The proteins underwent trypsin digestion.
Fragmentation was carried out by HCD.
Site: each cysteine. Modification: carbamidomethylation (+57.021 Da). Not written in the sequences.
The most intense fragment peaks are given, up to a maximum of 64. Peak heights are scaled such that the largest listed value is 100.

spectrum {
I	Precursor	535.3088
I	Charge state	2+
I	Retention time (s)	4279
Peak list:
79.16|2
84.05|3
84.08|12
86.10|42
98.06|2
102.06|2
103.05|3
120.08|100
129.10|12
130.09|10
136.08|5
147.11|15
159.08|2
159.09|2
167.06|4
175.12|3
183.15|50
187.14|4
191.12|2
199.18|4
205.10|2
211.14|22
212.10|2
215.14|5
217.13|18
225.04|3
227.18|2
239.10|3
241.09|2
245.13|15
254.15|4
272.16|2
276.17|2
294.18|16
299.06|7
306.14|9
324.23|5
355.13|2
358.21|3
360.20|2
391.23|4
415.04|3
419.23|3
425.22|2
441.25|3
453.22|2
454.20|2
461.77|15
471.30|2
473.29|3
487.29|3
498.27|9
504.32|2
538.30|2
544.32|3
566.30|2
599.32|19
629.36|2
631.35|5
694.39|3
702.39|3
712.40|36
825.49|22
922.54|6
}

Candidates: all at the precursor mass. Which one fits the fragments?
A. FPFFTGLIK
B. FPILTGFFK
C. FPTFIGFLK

Answer: B
Looking at matched b and y ions, we get 5 for A, 13 for B and 5 for C.

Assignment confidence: very strong, 99%
Peak annotations: K-NH3 immonium = 84.08, L/I immonium = 86.10, F immonium = 120.08, y(1)-H2O = 129.10, y(1)-NH3 = 130.09, y(1) = 147.11, internal TG = 159.08, internal PI-CO = 183.15, internal LT-CO = 187.14, internal IL-CO = 199.18, internal GF = 205.10, internal PI = 211.14, internal LT = 215.14, a(2) = 217.13, internal IL = 227.18, b(2) = 245.13, internal LTG-H2O = 254.15, internal LTG = 272.16, y(2)-H2O = 276.17, y(2) = 294.18, internal TGF = 306.14, internal PIL = 324.23, b(3) = 358.21, internal LTGF = 419.23, y(3) = 441.25, internal TGFF = 453.22, y(8)++ = 461.77, b(4) = 471.30, y(4) = 498.27, y(5) = 599.32, b(6) = 629.36, y(6)-H2O = 694.39, y(6) = 712.40, y(7) = 825.49, y(8) = 922.54